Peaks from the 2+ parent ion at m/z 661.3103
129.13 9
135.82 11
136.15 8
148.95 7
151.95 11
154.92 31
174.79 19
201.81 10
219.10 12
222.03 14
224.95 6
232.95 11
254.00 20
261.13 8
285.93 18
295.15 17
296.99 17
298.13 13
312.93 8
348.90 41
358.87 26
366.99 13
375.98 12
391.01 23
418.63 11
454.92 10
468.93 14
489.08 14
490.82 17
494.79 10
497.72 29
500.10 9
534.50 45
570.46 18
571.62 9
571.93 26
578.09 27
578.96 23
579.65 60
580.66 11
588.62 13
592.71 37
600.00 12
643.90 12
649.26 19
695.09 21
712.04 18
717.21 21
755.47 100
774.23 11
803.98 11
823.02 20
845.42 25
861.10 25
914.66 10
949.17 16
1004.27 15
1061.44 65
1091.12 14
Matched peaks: 174.79 y(1), 375.98 y(3), 717.21 y(7), 774.23 y(8), 1004.27 y(10), 1061.44 y(11), 579.65 y(12)²⁺, 261.13 b(2), 500.10 y(5)-H2O, 232.95 a(2), 391.01 a(4)
Match: YPGTEGAQAASNR
Match confidence: 99%
PTMs: none
Precursor error: +0.2 ppm
Share of listed intensity explained: 22%
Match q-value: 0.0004
Measured neutral mass: 1320.606 Da
Order not shown by the fragments: T4-E5, A7-A10, S11-N12

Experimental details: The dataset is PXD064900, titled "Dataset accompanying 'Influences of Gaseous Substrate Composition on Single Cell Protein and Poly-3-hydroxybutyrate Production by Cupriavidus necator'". organism=Cupriavidus necator H16. Cupriavidus necator was grown in bioreactors on different H2:CO2 gas ratios (1:1, 3:1, 8:1) to study single cell protein and PHB production. Cell pellets were sampled on days 0, 1 and 7 for label-free proteomics to compare protein expression across gas ratios and time. Experimental condition: strain: H16 (ATCC 17699); material: cell pellet; medium: defined minimal medium DSM 55 modified. The enzyme used for digestion was trypsin. Spectrometer: Orbitrap Fusion Lumos. Fragment masses are of low resolution, good to about 0.5 m/z.